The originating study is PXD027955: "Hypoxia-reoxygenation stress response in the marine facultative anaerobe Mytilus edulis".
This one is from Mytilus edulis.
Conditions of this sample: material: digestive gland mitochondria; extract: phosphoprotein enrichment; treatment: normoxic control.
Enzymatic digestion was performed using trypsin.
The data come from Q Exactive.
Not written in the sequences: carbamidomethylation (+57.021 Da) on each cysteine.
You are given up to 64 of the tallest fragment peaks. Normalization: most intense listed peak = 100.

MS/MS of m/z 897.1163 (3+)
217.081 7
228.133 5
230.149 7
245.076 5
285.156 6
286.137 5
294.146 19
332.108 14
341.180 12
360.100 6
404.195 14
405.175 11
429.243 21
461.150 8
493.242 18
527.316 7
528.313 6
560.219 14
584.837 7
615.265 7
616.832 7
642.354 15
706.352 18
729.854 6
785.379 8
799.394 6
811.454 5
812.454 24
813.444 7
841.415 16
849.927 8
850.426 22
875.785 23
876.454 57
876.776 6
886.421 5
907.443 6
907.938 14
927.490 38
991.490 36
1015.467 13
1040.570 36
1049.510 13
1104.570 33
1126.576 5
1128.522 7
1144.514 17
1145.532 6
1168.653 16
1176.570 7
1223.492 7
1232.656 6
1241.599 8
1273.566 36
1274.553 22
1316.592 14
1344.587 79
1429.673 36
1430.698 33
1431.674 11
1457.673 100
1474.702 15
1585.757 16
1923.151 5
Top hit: TDDEVVAREEEAIKLDGLNVAQM[Oxidation]K
Certainty: firm
Chemical formula: C112H189N31O43S
Mass error: -0.2 ppm
Protein match: HSP90B (MEDL_30204, A0A8S3S5L7)
Protein positions: 46-69
Peak annotations: 294.146 = y2; 493.242 = y4; 706.352 = y6; 876.454 = y8; 991.490 = y9; 1104.570 = y10; 1232.656 = y11; 616.832 = y11++; 217.081 = b2; 332.108 = b3; 461.150 = b4; 560.219 = b5; 886.421 = b8; 1015.467 = b9; 1144.514 = b10; 1344.587 = b12; 1457.673 = b13; 1585.757 = b14; 849.927 = b15++; 907.443 = b16++; 1049.510 = b19++; 230.149 = y2-CH4SO; 404.195 = y3-H2O; 405.175 = y3-NH3; 429.243 = y4-CH4SO; 528.313 = y5-CH4SO; 642.354 = y6-CH4SO; 812.454 = y8-CH4SO; 927.490 = y9-CH4SO; 1040.570 = y10-CH4SO; 584.837 = y11-CH4SO++; 841.415 = b15-NH3++; 1316.592 = a12; 1429.673 = a13; 875.785 = prec-CH4SO+++; 228.133 = int. LN; 245.076 = int. DE; 285.156 = int. GLN; 286.137 = int. LDG; 360.100 = int. DDE